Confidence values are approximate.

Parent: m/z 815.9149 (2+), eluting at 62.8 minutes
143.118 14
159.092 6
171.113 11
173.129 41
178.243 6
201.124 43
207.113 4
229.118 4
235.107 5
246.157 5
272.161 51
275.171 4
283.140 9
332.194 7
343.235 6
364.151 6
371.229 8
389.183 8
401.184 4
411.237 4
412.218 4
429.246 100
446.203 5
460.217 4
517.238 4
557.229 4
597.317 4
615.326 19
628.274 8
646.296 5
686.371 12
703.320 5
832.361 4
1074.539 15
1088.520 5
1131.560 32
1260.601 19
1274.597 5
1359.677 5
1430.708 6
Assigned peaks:
| m/z | ion |
|---|---|
| 275.171 | y2 +QK |
| 332.194 | y3 +G |
| 429.246 | y4 +P |
| 615.326 | y5 +W |
| 1074.539 | y9 |
| 1131.560 | y10 +G |
| 1260.601 | y11 +E |
| 1359.677 | y12 +V |
| 1430.708 | y13 +A |
| 201.124 | b2 +TV |
| 272.161 | b3 +A |
| 371.229 | b4 +V |
| 411.237 | y4-18 |
| 412.218 | y4-17 |
| 173.129 | a2 |
| 343.235 | a4 |
| 143.118 | internal VA-28 |
| 171.113 | internal VA |
| 229.118 | internal VE |
| 283.140 | internal PGQ |
| 389.183 | internal PYQ |
| 446.203 | internal GPYQ |
| 460.217 | internal PYQA |
| 646.296 | internal PYQAW |
| 159.092 | immonium W |
Peptide candidates:
1. TVAVEGPYQAWPGQK (0.99)
Chemical formula: C75H111N19O22; Theoretical neutral mass: 1629.8151 Da; Mass error: +0.1 ppm; Intensity explained: 84%; Backbone bonds with an ion: 9 of 14; Order not shown by the fragments: T1-V2, P7-A10, Q14-K15

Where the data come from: Organism: Moorella thermoacetica ATCC 39073. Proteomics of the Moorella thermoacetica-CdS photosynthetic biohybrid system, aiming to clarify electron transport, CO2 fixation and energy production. Sample conditions: strain: ATCC 39073. Peptides were generated by digestion with trypsin. How were the spectra acquired? On Orbitrap Fusion Lumos, using HCD.